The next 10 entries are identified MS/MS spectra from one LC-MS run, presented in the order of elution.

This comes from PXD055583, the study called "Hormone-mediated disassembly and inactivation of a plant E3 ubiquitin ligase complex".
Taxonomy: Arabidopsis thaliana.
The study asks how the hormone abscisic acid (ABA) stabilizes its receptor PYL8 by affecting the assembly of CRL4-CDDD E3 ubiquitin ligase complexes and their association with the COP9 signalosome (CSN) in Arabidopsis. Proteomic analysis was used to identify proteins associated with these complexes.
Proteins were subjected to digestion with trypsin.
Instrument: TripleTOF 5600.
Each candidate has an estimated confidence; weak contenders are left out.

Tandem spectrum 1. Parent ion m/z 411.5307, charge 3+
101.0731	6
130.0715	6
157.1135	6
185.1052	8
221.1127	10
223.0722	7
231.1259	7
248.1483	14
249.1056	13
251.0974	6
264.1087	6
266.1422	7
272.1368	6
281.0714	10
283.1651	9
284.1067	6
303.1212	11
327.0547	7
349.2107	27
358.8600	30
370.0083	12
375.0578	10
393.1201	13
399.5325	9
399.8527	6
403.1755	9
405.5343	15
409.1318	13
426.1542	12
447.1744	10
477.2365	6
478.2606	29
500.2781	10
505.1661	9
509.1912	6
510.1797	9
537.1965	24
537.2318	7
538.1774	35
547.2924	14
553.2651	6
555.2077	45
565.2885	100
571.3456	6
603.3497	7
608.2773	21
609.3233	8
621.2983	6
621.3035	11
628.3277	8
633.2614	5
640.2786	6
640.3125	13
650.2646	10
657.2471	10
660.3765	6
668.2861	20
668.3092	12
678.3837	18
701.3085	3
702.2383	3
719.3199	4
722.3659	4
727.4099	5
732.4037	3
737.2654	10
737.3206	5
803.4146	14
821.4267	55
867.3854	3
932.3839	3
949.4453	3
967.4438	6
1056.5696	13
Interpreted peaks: y5 = 565.2885 | b4 = 555.2077 | b4-NH3 = 538.1774 | y4 = 478.2606 | y3 = 349.2107 | b4-H2O = 537.1965 | b5 = 668.2861 | y6 = 678.3837 | b3-NH3 = 409.1318 | b3 = 426.1542 | b5-H2O = 650.2646 | a1 = 101.0731 | y8 = 967.4438 | b6-H2O = 737.3206 | y8-H2O = 949.4453
Top candidate: QHC(+57.02)ELSETTK, probability 0.95
PTMs: carbamidomethylation on C3

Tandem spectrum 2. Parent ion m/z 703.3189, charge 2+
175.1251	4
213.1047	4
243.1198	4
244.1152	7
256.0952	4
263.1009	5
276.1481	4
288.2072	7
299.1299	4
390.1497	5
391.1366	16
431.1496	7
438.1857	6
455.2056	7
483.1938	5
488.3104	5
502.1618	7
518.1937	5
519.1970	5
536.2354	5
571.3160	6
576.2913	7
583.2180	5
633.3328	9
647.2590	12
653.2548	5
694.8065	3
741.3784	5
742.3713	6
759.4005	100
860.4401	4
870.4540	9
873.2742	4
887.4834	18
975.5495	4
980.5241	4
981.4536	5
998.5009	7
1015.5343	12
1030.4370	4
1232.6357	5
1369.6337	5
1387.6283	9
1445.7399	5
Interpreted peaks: y7 = 759.4005 | y9 = 1015.5343 | y2 = 288.2072 | b5-NH3 = 502.1618 | y9-NH3 = 998.5009 | y7-NH3 = 742.3713 | b5 = 519.1970 | y7-H2O = 741.3784 | p-NH3++ = 694.8065
Top candidate: AGDM(+15.99)QQPSSAELR, probability 0.90
PTMs: oxidation on M4

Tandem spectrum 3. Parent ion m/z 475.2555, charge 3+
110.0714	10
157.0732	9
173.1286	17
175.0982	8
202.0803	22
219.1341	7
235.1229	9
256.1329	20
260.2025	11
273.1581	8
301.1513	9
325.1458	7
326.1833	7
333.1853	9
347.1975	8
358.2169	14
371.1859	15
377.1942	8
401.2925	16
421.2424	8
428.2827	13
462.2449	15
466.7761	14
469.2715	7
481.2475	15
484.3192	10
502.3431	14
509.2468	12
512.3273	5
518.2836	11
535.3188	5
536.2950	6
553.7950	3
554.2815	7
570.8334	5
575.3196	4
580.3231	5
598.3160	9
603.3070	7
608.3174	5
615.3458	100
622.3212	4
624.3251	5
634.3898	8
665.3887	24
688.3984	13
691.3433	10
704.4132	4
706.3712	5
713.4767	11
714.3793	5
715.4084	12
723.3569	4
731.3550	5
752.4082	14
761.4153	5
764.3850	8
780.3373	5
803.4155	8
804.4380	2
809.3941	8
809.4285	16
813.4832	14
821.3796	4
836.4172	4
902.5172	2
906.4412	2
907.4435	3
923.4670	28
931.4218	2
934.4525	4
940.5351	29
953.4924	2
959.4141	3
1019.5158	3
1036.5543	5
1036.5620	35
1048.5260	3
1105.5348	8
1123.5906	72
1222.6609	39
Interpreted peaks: y5 = 615.3458 | y10 = 1123.5906 | y11 = 1222.6609 | y8 = 923.4670 | b2 = 202.0803 | y7 = 809.4285 | y8++ = 462.2449 | y6 = 752.4082 | y4 = 518.2836 | immonium H = 110.0714 | y5-NH3 = 598.3160 | b3 = 301.1513 | b8 = 809.3941 | a3 = 273.1581 | y11-NH3++ = 603.3070 | y9 = 1036.5543 | b10 = 1019.5158 | b9 = 906.4412
Top candidate: SNVSINGHPLTER, probability 0.99
PTMs: none

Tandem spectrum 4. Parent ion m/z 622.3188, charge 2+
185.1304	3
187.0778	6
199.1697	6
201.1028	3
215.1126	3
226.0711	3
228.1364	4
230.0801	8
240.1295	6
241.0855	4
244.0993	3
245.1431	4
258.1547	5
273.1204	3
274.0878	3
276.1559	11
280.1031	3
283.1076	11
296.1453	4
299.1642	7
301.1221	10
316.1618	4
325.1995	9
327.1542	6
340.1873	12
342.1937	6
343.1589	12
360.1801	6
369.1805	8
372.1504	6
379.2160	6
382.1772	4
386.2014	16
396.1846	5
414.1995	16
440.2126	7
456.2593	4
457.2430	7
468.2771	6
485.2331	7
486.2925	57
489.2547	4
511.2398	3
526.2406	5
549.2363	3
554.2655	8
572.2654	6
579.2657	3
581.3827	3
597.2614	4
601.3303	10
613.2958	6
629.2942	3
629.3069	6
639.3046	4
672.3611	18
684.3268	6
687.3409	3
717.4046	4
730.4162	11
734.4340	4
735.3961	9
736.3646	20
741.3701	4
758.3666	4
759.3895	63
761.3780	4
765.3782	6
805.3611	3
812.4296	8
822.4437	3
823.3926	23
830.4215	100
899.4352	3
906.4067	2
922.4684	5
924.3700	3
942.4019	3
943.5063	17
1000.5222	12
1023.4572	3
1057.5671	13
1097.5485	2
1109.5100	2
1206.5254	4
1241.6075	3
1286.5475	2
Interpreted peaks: y8 = 830.4215 | y7 = 759.3895 | y4 = 486.2925 | y6 = 672.3611 | y9 = 943.5063 | a5 = 386.2014 | b5 = 414.1995 | y11 = 1057.5671 | y10 = 1000.5222 | int(PIE) = 340.1873 | int(DGGL) = 343.1589 | b4-H2O = 283.1076 | y2 = 276.1559 | y5 = 601.3303 | y8-H2O = 812.4296 | b7-H2O = 554.2655 | a6 = 457.2430 | b6 = 485.2331 | y4-H2O = 468.2771 | p-H2O++ = 613.2958 | b7 = 572.2654 | b5-H2O = 396.1846 | int(GGL) = 228.1364 | y7-H2O = 741.3701 | int(LA) = 185.1304
Top candidate: ADGGLASADPIEK, probability 0.99
PTMs: none

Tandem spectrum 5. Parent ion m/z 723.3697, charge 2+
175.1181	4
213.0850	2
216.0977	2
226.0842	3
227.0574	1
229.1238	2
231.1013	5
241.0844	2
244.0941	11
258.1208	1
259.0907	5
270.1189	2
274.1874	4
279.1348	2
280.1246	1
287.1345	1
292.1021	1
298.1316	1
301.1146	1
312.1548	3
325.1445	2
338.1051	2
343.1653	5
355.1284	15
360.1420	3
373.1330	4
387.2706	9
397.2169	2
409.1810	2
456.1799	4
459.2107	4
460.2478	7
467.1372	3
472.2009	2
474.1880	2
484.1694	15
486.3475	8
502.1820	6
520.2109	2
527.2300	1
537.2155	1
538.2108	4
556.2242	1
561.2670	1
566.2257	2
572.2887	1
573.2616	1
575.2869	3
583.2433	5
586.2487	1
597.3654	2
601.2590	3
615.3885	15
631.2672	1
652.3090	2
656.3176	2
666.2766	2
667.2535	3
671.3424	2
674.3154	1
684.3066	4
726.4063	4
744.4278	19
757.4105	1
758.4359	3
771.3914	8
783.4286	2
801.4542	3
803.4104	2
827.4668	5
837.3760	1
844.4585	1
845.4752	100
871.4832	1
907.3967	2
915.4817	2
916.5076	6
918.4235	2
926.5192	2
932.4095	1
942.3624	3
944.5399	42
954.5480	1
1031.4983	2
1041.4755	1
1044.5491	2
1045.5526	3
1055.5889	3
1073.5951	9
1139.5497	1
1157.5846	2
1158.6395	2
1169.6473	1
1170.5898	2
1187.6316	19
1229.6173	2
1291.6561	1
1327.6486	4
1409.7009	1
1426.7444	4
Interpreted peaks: y7 = 845.4752 | y8 = 944.5399 | y10 = 1187.6316 | y6 = 744.4278 | b4-H2O = 484.1694 | b3-H2O = 355.1284 | y5 = 615.3885 | int(EN) = 244.0941 | y9 = 1073.5951 | y3 = 387.2706 | y4 = 486.3475 | b4 = 502.1820 | b2 = 259.0907 | y7-H2O = 827.4668 | a2 = 231.1013 | b5-H2O = 583.2433 | y2 = 274.1874 | y1 = 175.1181 | int(EVTE) = 459.2107 | b3 = 373.1330 | y6-H2O = 726.4063 | int(EN-H2O) = 226.0842 | y9-H2O = 1055.5889 | int(TEE) = 360.1420 | b8-H2O = 942.3624 | int(EN-CO) = 216.0977 | a4 = 474.1880 | y10-NH3 = 1170.5898 | b2-H2O = 241.0844 | y5-H2O = 597.3654 | y8-H2O = 926.5192
Top candidate: EENEVTEEVLVR, probability 0.99
PTMs: none

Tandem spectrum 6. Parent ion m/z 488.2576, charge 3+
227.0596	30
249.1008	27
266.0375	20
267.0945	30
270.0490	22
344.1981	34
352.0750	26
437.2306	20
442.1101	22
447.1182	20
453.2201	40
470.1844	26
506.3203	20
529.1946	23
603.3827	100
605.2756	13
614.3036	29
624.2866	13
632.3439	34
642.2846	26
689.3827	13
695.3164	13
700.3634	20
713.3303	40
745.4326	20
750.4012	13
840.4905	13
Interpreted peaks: y5 = 603.3827 | b6 = 713.3303 | int(PVF) = 344.1981 | b2-H2O = 249.1008 | b5 = 642.2846 | b4 = 529.1946 | b5-H2O = 624.2866 | b6-H2O = 695.3164
Top candidate: EHFDLAM(+15.99)PVFLK, probability 0.90
PTMs: oxidation on M7; Source protein: Expansin-A4 (EXPA4, O48818)

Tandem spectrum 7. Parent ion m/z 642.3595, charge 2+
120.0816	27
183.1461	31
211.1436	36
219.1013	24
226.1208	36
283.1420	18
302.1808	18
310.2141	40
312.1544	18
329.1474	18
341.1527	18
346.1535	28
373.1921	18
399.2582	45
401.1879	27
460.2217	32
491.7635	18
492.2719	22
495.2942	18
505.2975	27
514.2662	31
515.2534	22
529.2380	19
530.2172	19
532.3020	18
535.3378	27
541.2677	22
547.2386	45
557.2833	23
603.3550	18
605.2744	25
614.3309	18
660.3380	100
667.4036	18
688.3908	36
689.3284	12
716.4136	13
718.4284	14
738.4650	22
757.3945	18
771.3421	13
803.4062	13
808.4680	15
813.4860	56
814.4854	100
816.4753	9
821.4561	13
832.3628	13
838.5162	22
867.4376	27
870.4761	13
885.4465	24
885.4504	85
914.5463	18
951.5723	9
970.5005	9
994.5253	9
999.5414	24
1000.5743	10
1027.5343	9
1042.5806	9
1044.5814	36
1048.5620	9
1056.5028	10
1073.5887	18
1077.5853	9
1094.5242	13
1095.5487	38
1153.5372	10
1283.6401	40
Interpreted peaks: b6 = 660.3380 | b8 = 885.4504 | y4 = 399.2582 | b4 = 460.2217 | b8-H2O = 867.4376 | b5-H2O = 529.2380 | b7 = 757.3945 | b8-CH4SO = 821.4561 | b10-H2O = 1077.5853
Top candidate: M(+15.99)ALQSLPQPLVA, probability 0.90
PTMs: oxidation on M1

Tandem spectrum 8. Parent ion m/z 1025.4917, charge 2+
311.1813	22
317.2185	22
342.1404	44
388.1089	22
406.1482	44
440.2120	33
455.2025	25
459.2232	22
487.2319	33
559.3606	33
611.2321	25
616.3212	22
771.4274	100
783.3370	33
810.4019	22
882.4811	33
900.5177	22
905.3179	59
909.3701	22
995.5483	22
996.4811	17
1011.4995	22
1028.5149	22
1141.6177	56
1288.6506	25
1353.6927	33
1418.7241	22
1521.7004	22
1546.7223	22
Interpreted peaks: y7 = 771.4274 | y10 = 1141.6177 | y12-CH4SO = 1353.6927 | y11 = 1288.6506 | y9-NH3 = 1011.4995 | y9 = 1028.5149 | y3 = 317.2185 | b7 = 909.3701 | y13 = 1546.7223
Top candidate: ENLFEEM(+15.99)LQEPDEIAVK, probability 0.90
PTMs: oxidation on M7

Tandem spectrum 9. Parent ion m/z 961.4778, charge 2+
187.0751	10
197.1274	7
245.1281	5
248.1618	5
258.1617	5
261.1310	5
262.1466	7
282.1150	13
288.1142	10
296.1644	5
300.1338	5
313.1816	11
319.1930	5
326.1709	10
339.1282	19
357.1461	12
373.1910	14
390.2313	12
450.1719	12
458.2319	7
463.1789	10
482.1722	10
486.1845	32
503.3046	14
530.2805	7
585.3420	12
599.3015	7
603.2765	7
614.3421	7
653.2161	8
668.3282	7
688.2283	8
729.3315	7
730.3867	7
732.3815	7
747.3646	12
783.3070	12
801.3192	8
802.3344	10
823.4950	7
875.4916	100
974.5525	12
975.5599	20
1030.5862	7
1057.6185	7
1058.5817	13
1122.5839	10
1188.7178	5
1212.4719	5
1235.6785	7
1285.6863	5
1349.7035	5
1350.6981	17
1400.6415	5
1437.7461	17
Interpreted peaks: y8 = 875.4916 | b5 = 486.1845 | b4-H2O = 339.1282 | b4 = 357.1461 | y9 = 974.5525 | y4 = 390.2313 | b8-H2O = 783.3070 | int(TGE) = 288.1142 | int(SDLM(+15.99)) = 463.1789 | b7 = 688.2283 | b8 = 801.3192 | y6-NH3 = 614.3421 | y2 = 248.1618 | y3 = 319.1930 | y12 = 1349.7035
Top candidate: (-17.03)-QSTGESDLM(+15.99)VPFQLAATK, probability 0.99
PTMs: cyclisation to pyroglutamate on the N-terminus and oxidation on M9

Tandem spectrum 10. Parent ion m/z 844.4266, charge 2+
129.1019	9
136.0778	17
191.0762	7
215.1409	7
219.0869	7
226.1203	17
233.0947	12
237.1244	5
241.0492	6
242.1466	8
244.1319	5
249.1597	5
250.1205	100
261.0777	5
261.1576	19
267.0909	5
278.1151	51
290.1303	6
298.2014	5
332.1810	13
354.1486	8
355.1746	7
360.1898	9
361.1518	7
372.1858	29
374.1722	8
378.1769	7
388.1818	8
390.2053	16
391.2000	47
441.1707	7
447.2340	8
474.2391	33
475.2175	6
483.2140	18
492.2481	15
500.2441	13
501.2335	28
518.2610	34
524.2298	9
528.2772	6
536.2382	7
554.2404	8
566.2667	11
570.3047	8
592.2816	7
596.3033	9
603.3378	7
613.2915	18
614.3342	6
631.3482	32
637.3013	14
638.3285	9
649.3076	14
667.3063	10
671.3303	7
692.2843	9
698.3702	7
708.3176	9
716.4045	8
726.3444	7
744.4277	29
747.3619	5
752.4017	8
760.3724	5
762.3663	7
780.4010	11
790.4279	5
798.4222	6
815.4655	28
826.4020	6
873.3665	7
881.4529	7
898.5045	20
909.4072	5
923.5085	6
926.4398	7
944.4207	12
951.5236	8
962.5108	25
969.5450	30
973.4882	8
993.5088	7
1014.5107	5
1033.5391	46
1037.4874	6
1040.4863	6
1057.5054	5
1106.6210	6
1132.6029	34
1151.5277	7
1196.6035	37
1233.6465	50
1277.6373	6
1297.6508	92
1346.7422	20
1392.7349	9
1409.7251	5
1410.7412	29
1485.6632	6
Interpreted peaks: a2 = 250.1205 | y11 = 1297.6508 | b2 = 278.1151 | y11-CH4SO = 1233.6465 | b3 = 391.2000 | y9 = 1033.5391 | y10 = 1196.6035 | y4 = 518.2610 | y10-CH4SO = 1132.6029 | b4-H2O = 474.2391 | y5 = 631.3482 | y9-CH4SO = 969.5450 | y3-H2O = 372.1858 | y6 = 744.4277 | y12 = 1410.7412 | y4-NH3 = 501.2335 | y7 = 815.4655 | y8 = 962.5108 | y8-CH4SO = 898.5045 | y12-CH4SO = 1346.7422 | y2 = 261.1576 | immonium Y = 136.0778 | y3 = 390.2053 | b4 = 492.2481 | b5-H2O = 637.3013 | y4-H2O = 500.2441 | b8 = 944.4207 | y1-H2O = 129.1019 | y12-H2O = 1392.7349 | b3-NH3 = 374.1722 | b6 = 726.3444 | b9-CH4SO = 993.5088 | int(IT) = 215.1409 | b4-NH3 = 475.2175 | b9-NH3 = 1040.4863 | b9 = 1057.5054 | y2-NH3 = 244.1319
Top candidate: NYITYAM(+15.99)ALLQENK, probability 0.99
PTMs: oxidation on M7